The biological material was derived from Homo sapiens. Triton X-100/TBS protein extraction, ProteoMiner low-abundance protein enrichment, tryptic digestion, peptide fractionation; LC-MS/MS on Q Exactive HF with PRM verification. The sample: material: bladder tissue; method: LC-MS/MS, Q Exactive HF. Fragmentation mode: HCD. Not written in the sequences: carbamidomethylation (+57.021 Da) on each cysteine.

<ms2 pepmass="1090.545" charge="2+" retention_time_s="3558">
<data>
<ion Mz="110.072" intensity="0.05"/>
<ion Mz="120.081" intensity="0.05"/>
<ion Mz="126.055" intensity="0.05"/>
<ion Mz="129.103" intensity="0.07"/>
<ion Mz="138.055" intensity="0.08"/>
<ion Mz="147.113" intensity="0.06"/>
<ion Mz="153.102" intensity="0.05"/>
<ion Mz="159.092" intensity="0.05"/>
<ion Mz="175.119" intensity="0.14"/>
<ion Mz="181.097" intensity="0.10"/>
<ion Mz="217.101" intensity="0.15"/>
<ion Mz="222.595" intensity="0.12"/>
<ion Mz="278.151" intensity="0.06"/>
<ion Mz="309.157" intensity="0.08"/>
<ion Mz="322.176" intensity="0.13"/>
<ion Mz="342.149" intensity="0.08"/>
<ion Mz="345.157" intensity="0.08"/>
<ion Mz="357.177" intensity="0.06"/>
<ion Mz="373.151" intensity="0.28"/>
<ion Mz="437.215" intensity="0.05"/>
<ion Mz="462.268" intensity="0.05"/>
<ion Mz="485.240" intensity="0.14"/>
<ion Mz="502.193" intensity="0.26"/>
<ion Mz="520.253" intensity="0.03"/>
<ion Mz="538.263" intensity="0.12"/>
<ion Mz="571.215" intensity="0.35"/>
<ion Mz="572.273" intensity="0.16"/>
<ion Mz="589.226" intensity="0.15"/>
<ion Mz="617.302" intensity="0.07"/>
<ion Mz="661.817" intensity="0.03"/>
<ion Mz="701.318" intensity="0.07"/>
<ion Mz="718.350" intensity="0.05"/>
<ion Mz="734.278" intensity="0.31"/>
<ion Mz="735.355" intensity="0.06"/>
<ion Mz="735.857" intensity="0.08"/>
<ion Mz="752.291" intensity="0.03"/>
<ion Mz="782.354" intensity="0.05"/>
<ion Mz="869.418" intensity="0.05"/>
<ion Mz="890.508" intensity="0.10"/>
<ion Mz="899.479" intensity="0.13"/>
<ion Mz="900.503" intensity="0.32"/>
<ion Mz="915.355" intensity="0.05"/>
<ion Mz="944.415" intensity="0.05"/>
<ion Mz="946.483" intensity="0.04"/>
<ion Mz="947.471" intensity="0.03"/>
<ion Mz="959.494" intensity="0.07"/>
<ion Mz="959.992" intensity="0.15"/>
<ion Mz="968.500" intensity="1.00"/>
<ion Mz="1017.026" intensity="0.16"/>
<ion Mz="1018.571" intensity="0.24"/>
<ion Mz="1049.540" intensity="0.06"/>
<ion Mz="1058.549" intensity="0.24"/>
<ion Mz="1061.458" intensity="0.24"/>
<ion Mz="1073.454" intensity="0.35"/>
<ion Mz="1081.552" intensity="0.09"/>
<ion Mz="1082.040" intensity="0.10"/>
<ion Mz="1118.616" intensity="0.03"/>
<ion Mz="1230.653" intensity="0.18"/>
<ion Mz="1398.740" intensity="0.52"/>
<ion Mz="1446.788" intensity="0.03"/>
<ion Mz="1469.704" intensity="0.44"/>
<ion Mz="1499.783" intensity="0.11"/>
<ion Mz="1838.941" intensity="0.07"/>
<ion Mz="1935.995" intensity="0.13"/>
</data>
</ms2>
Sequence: M[+15.9949]PPPNQTPAPDQPFALSTVR
Probability correct: 0.99
Intensity explained: 47% | Species: Homo sapiens | Neutral mass: 2179.075 Da
Peak labels: 120.081 is imm(F) | 175.119 is y1 | 181.097 is b2-CH4SO | 217.101 is a2 | 278.151 is b3-CH4SO | 309.157 is int PPN | 342.149 is b3 | 437.215 is int PPNQ | 462.268 is y4 | 538.263 is int PPNQT | 617.302 is b6-CH4SO | 718.350 is b7-CH4SO | 782.354 is b7 | 890.508 is y8 | 959.494 is y18-H2O²⁺ | 959.992 is y18-NH3²⁺ | 968.500 is y18²⁺ | 1017.026 is y19²⁺ | 1018.571 is y9 | 1058.549 is precursor-CH4SO²⁺ | 1082.040 is precursor-NH3²⁺ | 1230.653 is y11 | 1398.740 is y13 | 1499.783 is y14 | 1838.941 is y17 | 1935.995 is y18